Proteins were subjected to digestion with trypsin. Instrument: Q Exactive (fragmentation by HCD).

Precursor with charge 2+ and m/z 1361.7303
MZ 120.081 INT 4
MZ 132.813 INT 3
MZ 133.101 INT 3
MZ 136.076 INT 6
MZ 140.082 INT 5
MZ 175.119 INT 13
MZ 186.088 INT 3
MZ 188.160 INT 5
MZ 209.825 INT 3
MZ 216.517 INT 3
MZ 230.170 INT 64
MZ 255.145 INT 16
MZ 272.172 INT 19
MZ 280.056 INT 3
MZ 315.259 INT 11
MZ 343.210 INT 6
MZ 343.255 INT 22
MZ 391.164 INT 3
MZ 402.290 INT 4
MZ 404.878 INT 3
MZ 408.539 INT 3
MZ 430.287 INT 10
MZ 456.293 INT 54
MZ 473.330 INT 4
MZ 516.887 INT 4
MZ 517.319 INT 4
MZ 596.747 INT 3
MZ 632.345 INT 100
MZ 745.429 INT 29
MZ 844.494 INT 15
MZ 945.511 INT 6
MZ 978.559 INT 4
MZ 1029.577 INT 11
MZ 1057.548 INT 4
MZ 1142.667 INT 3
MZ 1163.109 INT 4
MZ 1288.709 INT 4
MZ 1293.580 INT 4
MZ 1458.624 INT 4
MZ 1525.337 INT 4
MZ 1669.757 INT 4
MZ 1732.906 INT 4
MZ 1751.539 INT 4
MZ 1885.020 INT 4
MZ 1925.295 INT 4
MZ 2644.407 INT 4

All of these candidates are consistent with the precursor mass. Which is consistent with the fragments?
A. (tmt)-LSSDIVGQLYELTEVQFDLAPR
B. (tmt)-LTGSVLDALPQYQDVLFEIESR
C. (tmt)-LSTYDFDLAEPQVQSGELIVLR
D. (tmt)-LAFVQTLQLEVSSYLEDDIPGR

Select A ((tmt)-LSSDIVGQLYELTEVQFDLAPR). The number of matched b and y ions is 13 for A, 2 for B, 3 for C and 2 for D.

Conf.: 99%
Ions assigned: 175.12 is y1 +R, 272.17 is y2 +P, 343.21 is y3 +A, 456.29 is y4 +L, 945.51 is y8, 343.26 is b1 +(tmt)-L, 430.29 is b2 +S, 517.32 is b3 +S, 632.35 is b4 +D, 745.43 is b5 +I, 844.49 is b6 +V, 1029.58 is b8 +GQ, 1142.67 is b9 +L, 255.15 is y2-NH3, 315.26 is a1, 402.29 is a2, 186.09 is internal-GQ, 391.16 is internal-QFD, 120.08 is Imm-F, 136.08 is Imm-Y, 230.17 is intact tag